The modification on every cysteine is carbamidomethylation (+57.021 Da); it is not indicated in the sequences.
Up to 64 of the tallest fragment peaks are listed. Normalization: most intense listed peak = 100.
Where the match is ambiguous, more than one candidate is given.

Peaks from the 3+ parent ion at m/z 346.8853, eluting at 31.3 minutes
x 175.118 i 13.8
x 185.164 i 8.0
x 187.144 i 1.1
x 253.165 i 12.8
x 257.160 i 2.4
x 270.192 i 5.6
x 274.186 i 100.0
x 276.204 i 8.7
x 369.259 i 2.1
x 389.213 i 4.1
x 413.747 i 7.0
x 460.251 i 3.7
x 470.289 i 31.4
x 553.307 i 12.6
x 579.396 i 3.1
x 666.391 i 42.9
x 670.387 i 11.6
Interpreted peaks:
ion	m/z
y1	175.12
a2	185.16
y2-NH3	257.16
int. LR	270.19
y2	274.19
b3	369.26
y3	389.21
y7 2+	413.75
y4	460.25
y8 2+	470.29
b5	579.40
y6	670.39
First choice: VLRPLADVR (very strong)
PTMs: none
Formula: C46H83N15O12
Explained intensity: 71%
Bonds covered: 7 of 8
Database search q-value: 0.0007
Observed mass: 1037.634 Da

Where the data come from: The digest was prepared with trypsin. Instrument used: Q Exactive HF.